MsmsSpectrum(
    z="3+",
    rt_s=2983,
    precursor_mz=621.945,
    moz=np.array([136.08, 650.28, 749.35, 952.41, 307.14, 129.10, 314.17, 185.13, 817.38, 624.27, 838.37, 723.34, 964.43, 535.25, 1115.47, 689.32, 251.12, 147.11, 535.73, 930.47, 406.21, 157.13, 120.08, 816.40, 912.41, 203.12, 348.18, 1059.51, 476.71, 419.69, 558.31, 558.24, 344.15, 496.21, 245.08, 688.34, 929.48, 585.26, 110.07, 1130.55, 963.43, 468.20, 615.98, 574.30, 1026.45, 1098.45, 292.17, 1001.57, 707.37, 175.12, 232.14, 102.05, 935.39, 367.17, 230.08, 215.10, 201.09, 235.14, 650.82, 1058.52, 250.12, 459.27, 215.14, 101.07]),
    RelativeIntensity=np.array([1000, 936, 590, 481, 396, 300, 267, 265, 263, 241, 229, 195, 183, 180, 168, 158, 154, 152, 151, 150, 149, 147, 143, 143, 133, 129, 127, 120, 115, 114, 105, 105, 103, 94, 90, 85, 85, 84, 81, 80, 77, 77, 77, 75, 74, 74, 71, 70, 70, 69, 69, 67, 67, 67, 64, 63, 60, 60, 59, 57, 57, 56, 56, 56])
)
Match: TGAHEQVDNYVDEVC(cam)K
Chance of being right: 0.99
Modified residues: carbamidomethylation on C15
Calculated mass: 1862.8105 Da
Bond coverage: 12 of 15
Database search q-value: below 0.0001
Residues whose order the peaks leave open: T1-H4
Explained peaks: 101.07 (imm(Q)) | 102.05 (imm(E)) | 110.07 (imm(H)) | 129.10 (y1-18) | 136.08 (imm(Y)) | 147.11 (y1) | 215.10 (VD internal) | 230.08 (DN internal) | 245.08 (DE internal) | 307.14 (y2) | 344.15 (VDE internal) | 367.17 (b4) | 406.21 (y3) | 419.69 (b8^2) | 468.20 (b9-17^2) | 476.71 (b9^2) | 496.21 (b5) | 535.25 (y4) | 558.24 (b10^2) | 624.27 (b6) | 650.28 (y5) | 723.34 (b7) | 749.35 (y6) | 838.37 (b8) | 912.41 (y7) | 952.41 (b9) | 1026.45 (y8) | 1098.45 (b10-17) | 1115.47 (b10)

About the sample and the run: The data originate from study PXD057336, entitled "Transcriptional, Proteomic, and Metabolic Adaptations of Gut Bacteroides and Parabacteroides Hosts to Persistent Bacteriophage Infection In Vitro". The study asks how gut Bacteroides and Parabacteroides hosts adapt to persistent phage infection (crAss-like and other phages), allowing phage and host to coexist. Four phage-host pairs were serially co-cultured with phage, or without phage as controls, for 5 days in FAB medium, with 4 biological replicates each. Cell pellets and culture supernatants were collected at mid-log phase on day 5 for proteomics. Enzymatic digestion was performed using trypsin. Spectra were acquired by HCD fragmentation; the instrument was Orbitrap Exploris 480.